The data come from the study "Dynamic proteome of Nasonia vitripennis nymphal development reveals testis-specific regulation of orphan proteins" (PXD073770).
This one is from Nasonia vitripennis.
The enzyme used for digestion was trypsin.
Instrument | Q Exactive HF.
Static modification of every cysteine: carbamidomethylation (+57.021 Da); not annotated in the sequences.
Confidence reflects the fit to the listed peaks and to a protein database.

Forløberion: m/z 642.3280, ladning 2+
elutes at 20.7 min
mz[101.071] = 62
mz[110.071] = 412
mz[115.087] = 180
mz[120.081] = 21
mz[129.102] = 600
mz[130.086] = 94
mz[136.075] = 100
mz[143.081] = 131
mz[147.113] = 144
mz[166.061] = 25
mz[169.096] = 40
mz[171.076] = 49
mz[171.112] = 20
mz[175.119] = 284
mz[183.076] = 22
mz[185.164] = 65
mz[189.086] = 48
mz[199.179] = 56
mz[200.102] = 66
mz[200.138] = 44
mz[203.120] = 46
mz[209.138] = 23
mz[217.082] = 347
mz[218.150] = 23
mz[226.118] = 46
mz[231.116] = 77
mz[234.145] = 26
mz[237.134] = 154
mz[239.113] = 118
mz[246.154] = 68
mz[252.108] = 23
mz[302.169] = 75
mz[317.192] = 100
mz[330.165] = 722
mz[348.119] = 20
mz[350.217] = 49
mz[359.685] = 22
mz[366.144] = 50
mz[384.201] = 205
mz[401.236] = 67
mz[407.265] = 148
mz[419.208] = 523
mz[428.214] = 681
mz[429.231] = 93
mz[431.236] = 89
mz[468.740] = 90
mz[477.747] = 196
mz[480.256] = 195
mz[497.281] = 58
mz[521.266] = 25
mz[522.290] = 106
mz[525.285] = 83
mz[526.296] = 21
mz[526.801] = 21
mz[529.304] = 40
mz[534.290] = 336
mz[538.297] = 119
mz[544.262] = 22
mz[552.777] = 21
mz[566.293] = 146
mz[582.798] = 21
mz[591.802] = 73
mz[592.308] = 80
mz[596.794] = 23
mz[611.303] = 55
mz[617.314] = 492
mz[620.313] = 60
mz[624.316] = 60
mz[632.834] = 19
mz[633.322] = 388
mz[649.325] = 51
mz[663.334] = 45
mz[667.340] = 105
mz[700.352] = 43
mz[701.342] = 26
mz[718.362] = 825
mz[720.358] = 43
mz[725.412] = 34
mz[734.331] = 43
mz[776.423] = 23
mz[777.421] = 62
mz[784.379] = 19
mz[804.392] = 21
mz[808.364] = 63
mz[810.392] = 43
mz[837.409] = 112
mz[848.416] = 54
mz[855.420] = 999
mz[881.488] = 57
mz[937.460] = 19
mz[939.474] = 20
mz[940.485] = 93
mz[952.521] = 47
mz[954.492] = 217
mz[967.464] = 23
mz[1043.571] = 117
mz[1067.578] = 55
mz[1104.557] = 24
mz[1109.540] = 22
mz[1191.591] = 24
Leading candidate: TDLVHTHYAAR
Confidence: confident
Mods: none; Monoisotopic mass: 1282.6418 Da; Share of listed intensity explained: 72%; Bond coverage: 10 of 10; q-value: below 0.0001; Precursor neutral mass: 1282.641 Da
Identified fragments: 110.071 (immonium H), 115.087 (internal AA-CO), 136.075 (immonium Y), 143.081 (internal AA), 175.119 (y1), 189.086 (a2), 209.138 (internal VH-CO), 217.082 (b2), 237.134 (internal VH), 239.113 (internal HT), 246.154 (y2), 302.169 (a3), 317.192 (y3), 330.165 (b3), 350.217 (internal LVH), 359.685 (y6++), 401.236 (a4), 419.208 (y7-H2O++), 428.214 (y7++), 429.231 (b4), 468.740 (y8-H2O++), 477.747 (y8++), 480.256 (y4), 525.285 (y9-H2O++), 534.290 (y9++), 538.297 (a5), 566.293 (b5), 582.798 (y10-H2O++), 591.802 (y10++), 592.308 (y10++ M+1), 617.314 (y5), 633.322 (prec-H2O++), 649.325 (b6-H2O), 667.340 (b6), 700.352 (y6-H2O), 701.342 (y6-NH3), 718.362 (y6), 804.392 (b7), 837.409 (y7-H2O), 855.420 (y7), 937.460 (y8-NH3), 954.492 (y8), 967.464 (b8), 1067.578 (y9), 1109.540 (b10)